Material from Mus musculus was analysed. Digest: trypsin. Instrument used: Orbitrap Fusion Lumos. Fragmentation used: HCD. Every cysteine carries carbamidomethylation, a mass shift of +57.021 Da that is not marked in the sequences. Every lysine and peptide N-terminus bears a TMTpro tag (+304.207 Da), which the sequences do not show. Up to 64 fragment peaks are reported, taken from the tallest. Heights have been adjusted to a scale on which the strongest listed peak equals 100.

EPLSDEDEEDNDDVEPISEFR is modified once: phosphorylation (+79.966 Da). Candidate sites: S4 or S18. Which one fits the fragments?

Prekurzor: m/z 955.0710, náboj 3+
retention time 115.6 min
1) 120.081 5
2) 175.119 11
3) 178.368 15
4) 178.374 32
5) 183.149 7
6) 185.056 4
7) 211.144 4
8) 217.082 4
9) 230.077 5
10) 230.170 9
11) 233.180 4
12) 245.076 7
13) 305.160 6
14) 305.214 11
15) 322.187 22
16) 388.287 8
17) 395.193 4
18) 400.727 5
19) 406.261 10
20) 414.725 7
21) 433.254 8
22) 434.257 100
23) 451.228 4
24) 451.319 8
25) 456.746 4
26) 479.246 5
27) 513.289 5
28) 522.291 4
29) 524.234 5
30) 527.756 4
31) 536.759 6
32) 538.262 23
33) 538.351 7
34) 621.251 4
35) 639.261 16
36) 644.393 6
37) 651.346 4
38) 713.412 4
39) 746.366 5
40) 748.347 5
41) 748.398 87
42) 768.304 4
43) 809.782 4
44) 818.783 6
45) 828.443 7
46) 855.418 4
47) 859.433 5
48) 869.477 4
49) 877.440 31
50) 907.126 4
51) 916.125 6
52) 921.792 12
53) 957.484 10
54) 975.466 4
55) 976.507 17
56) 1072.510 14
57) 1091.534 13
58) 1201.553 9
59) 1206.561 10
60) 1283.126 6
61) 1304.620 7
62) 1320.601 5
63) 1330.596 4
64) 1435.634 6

The location is S4: EPLS[Phospho]DEDEEDNDDVEPISEFR. The modification must be on S4, not on S18, to fit y4 at 538.262, y6 at 748.398 and y7 at 877.440.

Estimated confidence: near certain, 99%
Matched peaks:
* 120.081 = immonium F
* 175.119 = y1
* 183.149 = int. PL-28
* 211.144 = int. PL
* 217.082 = int. SE
* 230.077 = int. DN
* 245.076 = int. DE
* 305.160 = y2-17
* 305.214 = intact tag
* 322.187 = y2
* 406.261 = a1
* 434.257 = b1
* 451.228 = y3
* 538.262 = y4
* 644.393 = b3
* 651.346 = y5
* 713.412 = b4-98
* 748.398 = y6
* 828.443 = b5-98
* 859.433 = y7-18
* 877.440 = y7
* 957.484 = b6-98
* 976.507 = y8
* 1072.510 = b7-98
* 1091.534 = y9
* 1201.553 = b8-98
* 1206.561 = y10
* 1320.601 = y11
* 1330.596 = b9-98
* 1435.634 = y12